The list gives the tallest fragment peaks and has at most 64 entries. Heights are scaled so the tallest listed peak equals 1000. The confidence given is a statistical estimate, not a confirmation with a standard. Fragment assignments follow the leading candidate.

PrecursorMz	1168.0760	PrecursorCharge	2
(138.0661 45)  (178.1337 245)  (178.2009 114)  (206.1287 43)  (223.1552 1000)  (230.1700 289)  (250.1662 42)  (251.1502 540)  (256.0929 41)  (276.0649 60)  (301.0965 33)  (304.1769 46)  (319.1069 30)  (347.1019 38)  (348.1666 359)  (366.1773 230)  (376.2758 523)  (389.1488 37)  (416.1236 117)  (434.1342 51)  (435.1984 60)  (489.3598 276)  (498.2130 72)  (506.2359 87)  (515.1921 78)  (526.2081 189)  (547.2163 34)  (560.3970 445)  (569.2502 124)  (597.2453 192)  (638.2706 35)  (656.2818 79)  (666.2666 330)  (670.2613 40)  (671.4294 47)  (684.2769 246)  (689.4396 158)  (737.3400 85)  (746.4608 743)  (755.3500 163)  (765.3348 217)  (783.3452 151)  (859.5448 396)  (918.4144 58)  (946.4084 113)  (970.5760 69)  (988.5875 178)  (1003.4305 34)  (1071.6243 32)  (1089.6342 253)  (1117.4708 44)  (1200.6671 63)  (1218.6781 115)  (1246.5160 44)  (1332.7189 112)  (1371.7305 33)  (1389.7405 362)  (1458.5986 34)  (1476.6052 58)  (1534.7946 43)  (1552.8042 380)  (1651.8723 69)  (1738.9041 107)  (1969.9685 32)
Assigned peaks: 376.2758 = y1+ +K[+229.1629] | 489.3598 = y2+ +L | 560.3970 = y3+ +A | 689.4396 = y4+ +E | 746.4608 = y5+ +G | 859.5448 = y6+ +I | 988.5875 = y7+ +E | 1089.6342 = y8+ +T | 1218.6781 = y9+ +E | 1332.7189 = y10+ +N | 1389.7405 = y11+ +G | 1552.8042 = y12+ +Y | 1651.8723 = y13+ +V | 1738.9041 = y14+ +S | 1969.9685 = y16+ +C[+57.0215]A | 251.1502 = b2+ +HI | 366.1773 = b3+ +D | 526.2081 = b4+ +C[+57.0215] | 597.2453 = b5+ +A | 684.2769 = b6+ +S | 783.3452 = b7+ +V | 946.4084 = b8+ +Y | 1003.4305 = b9+ +G | 1117.4708 = b10+ +N | 1246.5160 = b11+ +E | 1476.6052 = b13+ +TE | 671.4294 = y4-H2O+ | 970.5760 = y7-H2O+ | 1071.6243 = y8-H2O+ | 1200.6671 = y9-H2O+ | 1371.7305 = y11-H2O+ | 1534.7946 = y12-H2O+ | 348.1666 = b3-H2O+ | 666.2666 = b6-H2O+ | 765.3348 = b7-H2O+ | 1458.5986 = b13-H2O+ | 223.1552 = a2+ | 498.2130 = a4+ | 569.2502 = a5+ | 656.2818 = a6+ | 755.3500 = a7+ | 918.4144 = a8+ | 276.0649 = internal DC[+57.0215] | 301.0965 = internal C[+57.0215]AS-H2O | 319.1069 = internal C[+57.0215]AS | 347.1019 = internal DC[+57.0215]A | 389.1488 = internal IDC[+57.0215] | 434.1342 = internal DC[+57.0215]AS | 230.1700 = cleaved tag
Possible sequences:
* HIDC[+57.0215]ASVYGNETEIGEALK[+229.1629] - 0.99
Modifications: carbamidomethylation on C4 and a TMT 6/10/11-plex tag on K19 | Mass error: +0.4 ppm | Backbone bonds with an ion: 17 of 18 | Residues whose order the peaks leave open: H1-I2

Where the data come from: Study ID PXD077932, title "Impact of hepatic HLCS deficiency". Sample species: Mus musculus. Proteolytic enzyme: trypsin. The fragmentation method was HCD, and the measurements were made on Orbitrap Fusion Lumos.